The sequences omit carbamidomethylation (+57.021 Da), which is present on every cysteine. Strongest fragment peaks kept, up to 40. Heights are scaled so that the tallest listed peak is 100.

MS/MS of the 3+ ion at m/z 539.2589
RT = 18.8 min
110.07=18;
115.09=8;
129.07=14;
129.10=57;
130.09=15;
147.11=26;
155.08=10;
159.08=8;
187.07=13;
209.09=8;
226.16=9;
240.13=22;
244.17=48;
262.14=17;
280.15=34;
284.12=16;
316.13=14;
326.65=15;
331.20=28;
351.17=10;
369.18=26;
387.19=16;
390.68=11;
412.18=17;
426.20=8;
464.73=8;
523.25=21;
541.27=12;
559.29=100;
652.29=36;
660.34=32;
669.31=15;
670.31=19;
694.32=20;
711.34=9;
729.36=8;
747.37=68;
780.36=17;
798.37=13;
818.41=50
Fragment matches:
129.10 → y1-H2O
130.09 → y1-NH3
147.11 → y1
155.08 → int. PG
159.08 → int. AS
187.07 → int. GE
226.16 → y2-H2O
240.13 → b2-H2O
244.17 → y2
280.15 → y5 2+
284.12 → int. EPG
316.13 → int. PMS
326.65 → b6-H2O 2+
331.20 → y3
369.18 → b3-H2O
387.19 → b3
390.68 → b7-H2O 2+
412.18 → int. PGEQ
426.20 → b8-H2O 2+
464.73 → y9-H2O 2+
523.25 → b5-H2O
559.29 → y5
652.29 → b6-H2O
660.34 → y6
670.31 → b6
729.36 → y7-H2O
747.37 → y7
780.36 → b7-H2O
798.37 → b7
818.41 → y8
Leading candidate: EKEPGEQASTPMSPK
Confidence: 99%
Modified residues: none
Calculated mass: 1614.7559 Da
Mass error: -0.7 ppm
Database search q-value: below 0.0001
Protein: Huntingtin (Htt, P42859)
Neutral mass: 1614.755 Da
Order not fixed by the main ion series: E1-E3, P4-E6, P11-M12

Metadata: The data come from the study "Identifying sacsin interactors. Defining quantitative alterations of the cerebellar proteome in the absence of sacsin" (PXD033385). Species listed for the study: Homo sapiens and Mus musculus. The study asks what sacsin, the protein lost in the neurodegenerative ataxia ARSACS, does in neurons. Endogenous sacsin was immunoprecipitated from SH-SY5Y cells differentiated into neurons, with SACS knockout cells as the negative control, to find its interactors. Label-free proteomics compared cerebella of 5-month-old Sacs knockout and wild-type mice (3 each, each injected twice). The sample: strain: C57BL/6; material: cerebellum; genotype: wild type; extract: whole tissue lysate (8 M urea); method: Orbitrap Exploris 480. Peptides were generated by digestion with trypsin. Fragmentation: HCD.